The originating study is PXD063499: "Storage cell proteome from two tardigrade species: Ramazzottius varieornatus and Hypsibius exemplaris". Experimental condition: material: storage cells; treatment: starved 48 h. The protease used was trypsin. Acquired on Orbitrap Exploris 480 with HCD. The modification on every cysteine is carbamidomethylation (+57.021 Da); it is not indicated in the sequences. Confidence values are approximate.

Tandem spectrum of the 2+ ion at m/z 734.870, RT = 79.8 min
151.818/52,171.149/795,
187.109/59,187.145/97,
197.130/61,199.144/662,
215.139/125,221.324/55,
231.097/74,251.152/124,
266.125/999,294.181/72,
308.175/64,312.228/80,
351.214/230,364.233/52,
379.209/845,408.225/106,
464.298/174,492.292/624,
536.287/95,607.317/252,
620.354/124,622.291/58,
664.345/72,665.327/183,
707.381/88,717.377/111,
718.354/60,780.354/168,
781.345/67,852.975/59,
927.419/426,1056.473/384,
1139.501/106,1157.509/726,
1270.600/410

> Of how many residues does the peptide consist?
Peptide length = 12 residues.

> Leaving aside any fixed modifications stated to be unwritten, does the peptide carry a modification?
No, there is none to report.

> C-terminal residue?
That is lysine (K).

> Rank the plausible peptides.
VVITEFDEQNFK
Conf.: secure, 99%

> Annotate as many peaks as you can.
171.149: a2, 187.145: int(IT-CO), 197.130: int(IT-H2O), 199.144: b2, 215.139: int(IT), 231.097: int(TE), 294.181: y2, 312.228: b3, 408.225: y3, 536.287: y4, 665.327: y5, 780.354: y6, 927.419: y7, 1056.473: y8, 1139.501: y9-H2O, 1157.509: y9, 1270.600: y10

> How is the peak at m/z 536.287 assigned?
You are looking at y4 at m/z 536.287, which corresponds to the last 4 residues (QNFK), charge 1+.